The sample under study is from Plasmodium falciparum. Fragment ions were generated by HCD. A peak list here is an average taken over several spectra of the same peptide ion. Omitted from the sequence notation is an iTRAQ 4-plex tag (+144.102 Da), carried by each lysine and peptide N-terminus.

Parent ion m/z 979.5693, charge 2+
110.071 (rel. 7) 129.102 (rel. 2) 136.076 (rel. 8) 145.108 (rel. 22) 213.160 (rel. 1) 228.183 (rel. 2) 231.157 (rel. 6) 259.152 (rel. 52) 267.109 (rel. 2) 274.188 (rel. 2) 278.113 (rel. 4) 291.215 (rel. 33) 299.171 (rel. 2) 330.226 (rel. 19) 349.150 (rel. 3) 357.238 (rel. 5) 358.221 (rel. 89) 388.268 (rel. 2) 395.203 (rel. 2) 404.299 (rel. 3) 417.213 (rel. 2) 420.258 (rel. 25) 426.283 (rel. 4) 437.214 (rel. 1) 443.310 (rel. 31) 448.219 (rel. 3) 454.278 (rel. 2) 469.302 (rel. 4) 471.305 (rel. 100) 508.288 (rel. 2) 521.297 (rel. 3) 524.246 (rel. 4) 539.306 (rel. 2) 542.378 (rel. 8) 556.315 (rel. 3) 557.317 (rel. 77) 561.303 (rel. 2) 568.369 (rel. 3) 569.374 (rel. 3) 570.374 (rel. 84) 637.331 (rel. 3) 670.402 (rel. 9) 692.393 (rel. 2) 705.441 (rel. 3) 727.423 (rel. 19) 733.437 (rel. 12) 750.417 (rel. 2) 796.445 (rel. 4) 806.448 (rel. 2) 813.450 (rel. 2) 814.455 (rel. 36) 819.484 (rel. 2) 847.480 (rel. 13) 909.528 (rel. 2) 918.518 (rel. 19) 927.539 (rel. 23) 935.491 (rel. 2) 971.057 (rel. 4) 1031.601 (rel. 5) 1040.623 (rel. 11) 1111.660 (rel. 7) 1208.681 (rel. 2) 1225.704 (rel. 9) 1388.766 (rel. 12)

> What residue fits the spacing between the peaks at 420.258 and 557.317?
For a gap of 137.059, the match is histidine (H), with residue mass 137.059.

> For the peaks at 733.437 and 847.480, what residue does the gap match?
The step is 114.043; asparagine (N) has residue mass 114.043 and matches it.

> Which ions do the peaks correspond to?
110.071 → imm H
136.076 → imm Y
145.108 → whole tag
213.160 → internal VI
231.157 → a1
259.152 → b1
267.109 → internal HE
274.188 → y1-NH3
278.113 → internal YN
291.215 → y1
299.171 → internal NAI
330.226 → a2
349.150 → internal YNA
358.221 → b2
395.203 → internal SGIH
420.258 → y2
437.214 → internal GIHE
443.310 → a3
448.219 → internal VYNA
454.278 → b3-NH3
471.305 → b3
539.306 → y3-H2O
542.378 → a4
557.317 → y3
570.374 → b4
670.402 → y4
705.441 → a5
727.423 → y5
733.437 → b5
796.445 → y6-H2O
814.455 → y6
819.484 → a6
847.480 → b6
909.528 → y7-H2O
918.518 → b7
927.539 → y7
971.057 → precursor-NH3²⁺
1031.601 → b8
1040.623 → y8
1111.660 → y9
1208.681 → y10-NH3
1225.704 → y10
1388.766 → y11

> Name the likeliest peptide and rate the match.
NVIVYNAIISGIHEK
Confidence: confident